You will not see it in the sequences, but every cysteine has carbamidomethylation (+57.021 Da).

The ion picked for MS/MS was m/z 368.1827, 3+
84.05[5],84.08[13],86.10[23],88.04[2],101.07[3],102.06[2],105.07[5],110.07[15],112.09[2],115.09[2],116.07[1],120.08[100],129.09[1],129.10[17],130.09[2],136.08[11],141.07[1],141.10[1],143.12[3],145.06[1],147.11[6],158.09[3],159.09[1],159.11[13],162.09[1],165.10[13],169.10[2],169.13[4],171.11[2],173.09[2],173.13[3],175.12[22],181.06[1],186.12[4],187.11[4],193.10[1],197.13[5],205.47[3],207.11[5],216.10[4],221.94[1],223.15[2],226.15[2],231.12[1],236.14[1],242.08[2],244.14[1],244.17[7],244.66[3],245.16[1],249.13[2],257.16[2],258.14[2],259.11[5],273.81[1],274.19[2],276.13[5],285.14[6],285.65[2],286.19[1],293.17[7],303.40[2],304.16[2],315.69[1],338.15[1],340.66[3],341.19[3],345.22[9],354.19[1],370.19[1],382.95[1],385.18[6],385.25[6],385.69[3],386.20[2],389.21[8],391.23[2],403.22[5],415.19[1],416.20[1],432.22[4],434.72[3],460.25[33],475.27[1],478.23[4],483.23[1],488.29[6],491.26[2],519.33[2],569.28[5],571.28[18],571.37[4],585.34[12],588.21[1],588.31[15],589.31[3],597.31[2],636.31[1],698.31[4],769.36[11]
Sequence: FSVAEHQER
Confidence: very high, 99%
Chemical formula: C47H71N15O16 | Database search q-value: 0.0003
Peak labels: immonium F (120.08), y1 (175.12), immonium H (110.07), y6 (769.36), y6++ (385.18), y4++ (285.14), y4 (569.28), y4-H2O++ (276.13), immonium E-H2O (84.05), a2 (207.11), y5 (698.31), y8++ (478.23), y3 (432.22), y7++ (434.72), y1-NH3 (158.09), y5-H2O++ (340.66), immonium Q (101.07), immonium E (102.06), y2 (304.16), internal SVA (258.14), immonium R-NH3 (112.09), internal AEH (338.15), y3-NH3 (415.19)

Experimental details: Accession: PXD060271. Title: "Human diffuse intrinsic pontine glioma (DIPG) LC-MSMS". Sample: Homo sapiens. Proteins were cut into peptides with trypsin. Recorded with HCD fragmentation (instrument: Q Exactive HF).